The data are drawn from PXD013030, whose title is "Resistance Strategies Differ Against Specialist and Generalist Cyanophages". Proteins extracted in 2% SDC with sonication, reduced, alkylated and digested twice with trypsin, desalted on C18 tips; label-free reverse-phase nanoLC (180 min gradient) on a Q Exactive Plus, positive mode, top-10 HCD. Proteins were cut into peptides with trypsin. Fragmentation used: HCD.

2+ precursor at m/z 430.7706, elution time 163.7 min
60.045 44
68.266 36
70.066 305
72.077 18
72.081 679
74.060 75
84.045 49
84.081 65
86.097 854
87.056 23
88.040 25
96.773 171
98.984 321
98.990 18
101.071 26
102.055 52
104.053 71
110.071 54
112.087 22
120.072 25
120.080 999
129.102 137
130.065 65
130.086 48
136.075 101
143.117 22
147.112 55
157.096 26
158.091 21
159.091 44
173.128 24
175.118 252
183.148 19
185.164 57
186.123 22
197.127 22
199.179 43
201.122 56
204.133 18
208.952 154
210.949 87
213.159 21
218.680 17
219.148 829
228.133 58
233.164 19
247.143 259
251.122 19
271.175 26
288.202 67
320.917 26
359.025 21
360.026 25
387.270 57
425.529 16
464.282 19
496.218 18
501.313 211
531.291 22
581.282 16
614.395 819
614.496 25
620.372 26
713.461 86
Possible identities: {"FVINVLR": 0.50, "FVLNVLR": 0.50}
The sequence fits with Ile and with Leu.
Observed mass: 859.527 Da
Fragment ions, assuming the first:
60.045 44 ?
68.266 36 ?
70.066 305 ?
72.077 18 ?
72.081 679 V immonium
74.060 75 ?
84.045 49 ?
84.081 65 ?
86.097 854 L/I immonium
87.056 23 N immonium
88.040 25 ?
96.773 171 ?
98.984 321 ?
98.990 18 ?
101.071 26 ?
102.055 52 ?
104.053 71 ?
110.071 54 ?
112.087 22 R-NH3 immonium
120.072 25 ?
120.080 999 F immonium
129.102 137 ?
130.065 65 ?
130.086 48 ?
136.075 101 ?
143.117 22 ?
147.112 55 ?
157.096 26 ?
158.091 21 y1-NH3
159.091 44 ?
173.128 24 ?
175.118 252 y1
183.148 19 ?
185.164 57 int(VI-CO)
186.123 22 ?
197.127 22 ?
199.179 43 ?
201.122 56 ?
204.133 18 ?
208.952 154 ?
210.949 87 ?
213.159 21 int(VI)
218.680 17 ?
219.148 829 a2
228.133 58 int(IN)
233.164 19 ?
247.143 259 b2
251.122 19 ?
271.175 26 y2-NH3
288.202 67 y2
320.917 26 ?
359.025 21 ?
360.026 25 ?
387.270 57 y3
425.529 16 ?
464.282 19 ?
496.218 18 ?
501.313 211 y4
531.291 22 ?
581.282 16 ?
614.395 819 y5
614.496 25 ?
620.372 26 ?
713.461 86 y6